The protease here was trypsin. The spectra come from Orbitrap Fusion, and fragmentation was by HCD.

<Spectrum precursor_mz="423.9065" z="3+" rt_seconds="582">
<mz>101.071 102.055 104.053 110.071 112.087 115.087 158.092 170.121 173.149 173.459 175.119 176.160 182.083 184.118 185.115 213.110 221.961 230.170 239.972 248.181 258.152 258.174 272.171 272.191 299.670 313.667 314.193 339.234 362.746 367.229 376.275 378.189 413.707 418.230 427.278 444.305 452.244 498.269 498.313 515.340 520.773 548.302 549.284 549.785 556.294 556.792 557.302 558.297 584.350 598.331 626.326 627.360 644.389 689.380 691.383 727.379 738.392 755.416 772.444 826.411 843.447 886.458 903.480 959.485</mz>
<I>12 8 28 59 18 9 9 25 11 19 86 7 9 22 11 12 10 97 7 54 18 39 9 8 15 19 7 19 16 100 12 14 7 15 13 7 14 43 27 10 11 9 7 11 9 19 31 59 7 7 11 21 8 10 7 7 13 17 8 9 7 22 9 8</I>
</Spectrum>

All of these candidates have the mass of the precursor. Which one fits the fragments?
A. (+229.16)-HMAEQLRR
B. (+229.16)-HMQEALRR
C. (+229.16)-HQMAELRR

Option B. A count of matched b and y ions gives 11 for A, 17 for B and 12 for C.

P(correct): 0.99
Fragment ions: imm Q 101.071 | imm E 102.055 | imm M 104.053 | imm H 110.071 | imm R-NH3 112.087 | y1-NH3+ 158.092 | y1+ 175.119 | b1++ 184.118 | whole tag 230.170 | y6+++ 258.152 | y4++ 258.174 | b3++ 313.667 | y2-NH3+ 314.193 | a1+ 339.234 | b1+ 367.229 | b4++ 378.189 | b5++ 413.707 | precursor-NH3+++ 418.230 | y3-NH3+ 427.278 | y3+ 444.305 | y7++ 452.244 | b2+ 498.269 | y4-NH3+ 498.313 | y4+ 515.340 | b7++ 548.302 | a3+ 598.331 | b3+ 626.326 | y5-NH3+ 627.360 | y5+ 644.389 | y6-NH3+ 755.416 | y6+ 772.444 | b5+ 826.411 | y7-NH3+ 886.458 | y7+ 903.480